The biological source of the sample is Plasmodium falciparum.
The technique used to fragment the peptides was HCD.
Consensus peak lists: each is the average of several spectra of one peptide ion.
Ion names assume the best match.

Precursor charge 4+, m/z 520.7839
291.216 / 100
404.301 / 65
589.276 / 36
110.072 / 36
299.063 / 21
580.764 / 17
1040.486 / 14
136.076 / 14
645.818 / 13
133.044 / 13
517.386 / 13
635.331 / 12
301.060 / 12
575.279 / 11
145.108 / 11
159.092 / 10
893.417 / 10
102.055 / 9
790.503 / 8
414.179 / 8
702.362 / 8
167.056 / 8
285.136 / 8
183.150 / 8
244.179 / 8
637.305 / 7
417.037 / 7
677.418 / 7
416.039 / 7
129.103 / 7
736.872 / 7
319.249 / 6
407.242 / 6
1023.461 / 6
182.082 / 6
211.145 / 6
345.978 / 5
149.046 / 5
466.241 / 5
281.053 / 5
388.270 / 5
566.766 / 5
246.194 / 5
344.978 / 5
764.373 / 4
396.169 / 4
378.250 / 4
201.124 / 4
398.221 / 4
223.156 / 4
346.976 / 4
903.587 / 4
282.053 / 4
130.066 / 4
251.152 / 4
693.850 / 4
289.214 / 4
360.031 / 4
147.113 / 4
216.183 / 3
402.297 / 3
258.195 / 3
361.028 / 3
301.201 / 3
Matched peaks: 291.22 -> y1+ +K(itraq4), 404.30 -> y2+ +L, 517.39 -> y3+ +L, 677.42 -> y4+ +C(cam), 790.50 -> y5+ +L, 903.59 -> y6+ +I, 244.18 -> b1+ +(itraq4)-V, 407.24 -> b2+ +Y, 635.33 -> b4+ +NN, 764.37 -> b5+ +E, 893.42 -> b6+ +E, 1040.49 -> b7+ +F, 589.28 -> b8++ +H, 645.82 -> b9++ +I, 702.36 -> b10++ +L, 1023.46 -> b7-NH3+, 580.76 -> b8-NH3++, 637.31 -> b9-NH3++, 693.85 -> b10-NH3++, 216.18 -> a1+, 223.16 -> int HI-CO, 251.15 -> int HI, 285.14 -> int FH, 396.17 -> int EFH-H2O, 398.22 -> int FHI, 414.18 -> int EFH, 102.06 -> imm(E), 110.07 -> imm(H), 133.04 -> imm(C(cam)), 136.08 -> imm(Y), 145.11 -> intact tag
Possible sequences:
#1 (itraq4)-VYNNEEFHILC(cam)LLK(itraq4) 0.99
Mods: an iTRAQ 4-plex tag on the N-terminus, carbamidomethylation on C11 and an iTRAQ 4-plex tag on K14
Formula: C90[13C]6H150N22[15N]2O25S
Intensity explained: 70%
Order not shown by the fragments: none